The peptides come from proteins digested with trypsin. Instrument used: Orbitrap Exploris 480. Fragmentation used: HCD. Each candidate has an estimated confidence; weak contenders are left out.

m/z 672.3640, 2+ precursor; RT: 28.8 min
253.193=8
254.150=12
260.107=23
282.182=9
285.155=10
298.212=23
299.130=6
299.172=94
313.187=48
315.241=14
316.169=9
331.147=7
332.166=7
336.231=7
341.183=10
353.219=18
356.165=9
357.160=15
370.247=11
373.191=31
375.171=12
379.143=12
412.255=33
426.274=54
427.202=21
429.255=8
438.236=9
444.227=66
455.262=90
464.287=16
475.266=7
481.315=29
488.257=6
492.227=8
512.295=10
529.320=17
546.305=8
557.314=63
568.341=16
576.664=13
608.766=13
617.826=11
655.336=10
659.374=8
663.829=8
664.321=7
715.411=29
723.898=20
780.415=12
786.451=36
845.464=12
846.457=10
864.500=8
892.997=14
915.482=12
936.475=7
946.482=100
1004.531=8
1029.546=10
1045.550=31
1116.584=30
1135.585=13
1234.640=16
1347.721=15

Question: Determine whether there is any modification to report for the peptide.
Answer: The answer is yes: carbamidomethylation on C5.

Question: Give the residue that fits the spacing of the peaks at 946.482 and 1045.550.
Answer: They sit 99.068 apart, and that matches valine (V) (residue mass 99.068).

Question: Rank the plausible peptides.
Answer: LNAVC(+57.02)AFLPNPK - 99%

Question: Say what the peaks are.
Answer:
m/z 285.155: int. NAV
m/z 299.172: b3
m/z 341.183: y3-NH3
m/z 379.143: int. C(+57.02)AF
m/z 438.236: y4-NH3
m/z 455.262: y4
m/z 492.227: int. C(+57.02)AFL
m/z 568.341: y5
m/z 715.411: y6
m/z 786.451: y7
m/z 946.482: y8
m/z 1045.550: y9
m/z 1116.584: y10

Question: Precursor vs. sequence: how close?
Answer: By calculation the m/z is 672.3606, which means an error of +5.0 ppm.

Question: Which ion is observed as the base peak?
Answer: The identity of the m/z 946.482 peak is y8: the last 8 residues (CAFLPNPK), charge 1+.